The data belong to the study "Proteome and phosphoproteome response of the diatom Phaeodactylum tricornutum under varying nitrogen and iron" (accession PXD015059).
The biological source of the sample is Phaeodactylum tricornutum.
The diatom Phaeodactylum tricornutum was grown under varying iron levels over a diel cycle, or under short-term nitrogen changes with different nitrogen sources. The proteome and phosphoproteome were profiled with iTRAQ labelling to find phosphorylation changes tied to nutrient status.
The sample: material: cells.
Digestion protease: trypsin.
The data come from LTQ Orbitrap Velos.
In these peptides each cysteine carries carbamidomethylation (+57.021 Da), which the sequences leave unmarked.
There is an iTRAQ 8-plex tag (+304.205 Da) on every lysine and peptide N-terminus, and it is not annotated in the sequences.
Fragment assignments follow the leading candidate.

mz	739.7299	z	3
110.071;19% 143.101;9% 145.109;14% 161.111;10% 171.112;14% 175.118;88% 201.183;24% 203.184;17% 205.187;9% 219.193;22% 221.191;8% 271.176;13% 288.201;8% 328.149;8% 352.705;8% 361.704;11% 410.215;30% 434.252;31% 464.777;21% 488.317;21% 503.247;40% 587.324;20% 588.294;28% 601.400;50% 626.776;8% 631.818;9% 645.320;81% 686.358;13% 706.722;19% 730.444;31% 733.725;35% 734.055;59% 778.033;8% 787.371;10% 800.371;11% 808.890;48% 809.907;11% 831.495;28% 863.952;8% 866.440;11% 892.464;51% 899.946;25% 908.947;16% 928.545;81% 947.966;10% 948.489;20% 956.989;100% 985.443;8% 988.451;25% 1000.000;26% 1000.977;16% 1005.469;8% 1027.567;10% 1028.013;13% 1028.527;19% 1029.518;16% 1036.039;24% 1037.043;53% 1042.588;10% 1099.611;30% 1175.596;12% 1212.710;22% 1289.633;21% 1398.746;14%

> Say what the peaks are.
175.118: y1 +R; 288.201: y2 +L; 488.317: y4 +SI; 601.400: y5 +I; 730.444: y6 +E; 831.495: y7 +T; 928.545: y8 +P; 464.777: y8++; 1042.588: y9 +N; 1099.611: y10 +G; 1398.746: y13 +GEI; 863.952: y16++ +GRD; 892.464: y17++ +G; 434.252: b1 +E; 352.705: b4++ +GGR; 410.215: b5++ +D; 503.247: b7++ +GE; 1175.596: b9 +IG; 588.294: b9++; 1289.633: b10 +N; 645.320: b10++; 808.890: b13++ +PTE; 908.947: b15++ +IS; 271.176: y2-NH3; 988.451: b7-NH3; 800.371: b13-NH3++; 899.946: b15-H2O++; 956.989: b16-NH3++; 733.725: parent-H2O+++; 734.055: parent-NH3+++; 171.112: int IG; 328.149: int PTE

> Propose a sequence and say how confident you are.
EGGRDGEIGNPTEISILR - 99%

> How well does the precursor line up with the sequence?
That is an error of -1.1 ppm, since the calculated m/z is 739.7307.

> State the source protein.
Cation-transporting P-type ATPase N-terminal domain-containing protein (PHATRDRAFT_23629, B7GCD8), residues 438 to 455.

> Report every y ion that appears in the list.
y1, y2, y4, y5, y6, y7, y8, y9, y10, y13, y16 and y17.

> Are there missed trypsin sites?
1 skipped, after R4.